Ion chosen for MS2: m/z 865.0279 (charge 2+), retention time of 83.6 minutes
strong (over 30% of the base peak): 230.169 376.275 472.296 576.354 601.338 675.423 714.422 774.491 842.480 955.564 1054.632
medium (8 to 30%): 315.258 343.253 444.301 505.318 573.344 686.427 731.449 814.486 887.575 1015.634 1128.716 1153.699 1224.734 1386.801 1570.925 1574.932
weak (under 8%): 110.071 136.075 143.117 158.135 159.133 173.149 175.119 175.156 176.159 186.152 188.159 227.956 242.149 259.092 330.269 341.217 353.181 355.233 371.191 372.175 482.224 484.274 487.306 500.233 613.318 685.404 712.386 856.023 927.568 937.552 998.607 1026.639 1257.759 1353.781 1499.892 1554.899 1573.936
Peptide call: [+229.1629]-IEELQLVVAEK[+229.1629]
Confidence in the match: firm, 99%
Modifications: a TMT 6/10/11-plex tag on the N-terminus and a TMT 6/10/11-plex tag on K11
Monoisotopic mass: 1728.0439 Da
Precursor mass error: -1.5 ppm
Share of listed intensity explained: 89%
Bonds covered: 10 of 10
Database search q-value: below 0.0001
Source protein: 26S proteasome regulatory subunit 8 (Rpt6, O18413)
Residues: 27-37
Protein's organism: Drosophila melanogaster
Measured neutral mass: 1728.041 Da
Explained peaks: 376.275 [y1], 505.318 [y2], 576.354 [y3], 675.423 [y4], 774.491 [y5], 887.575 [y6], 1015.634 [y7], 1128.716 [y8], 1257.759 [y9], 1386.801 [y10], 343.253 [b1], 472.296 [b2], 601.338 [b3], 714.422 [b4], 842.480 [b5], 955.564 [b6], 1054.632 [b7], 1153.699 [b8], 1224.734 [b9], 1353.781 [b10], 487.306 [y2-H2O], 998.607 [y7-NH3], 937.552 [b6-H2O], 315.258 [a1], 444.301 [a2], 573.344 [a3], 686.427 [a4], 814.486 [a5], 927.568 [a6], 1026.639 [a7], 856.023 [p-H2O^2], 242.149 [internal LQ], 259.092 [internal EE], 341.217 [internal QLV], 353.181 [internal ELQ-H2O], 355.233 [internal LQL], 371.191 [internal ELQ], 372.175 [internal EEL], 484.274 [internal ELQL], 500.233 [internal EELQ], 230.169 [tag ion]

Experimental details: Source organism: Drosophila melanogaster. Experimental condition: material: embryos; time: 18-24 h after egg laying; extract: anti-HA immunoprecipitation; mixed conditions: BRWD3-HA IP and Oregon-R control IP, 3 replicates each. The digest was prepared with trypsin. Recorded with HCD fragmentation (instrument: Orbitrap Fusion).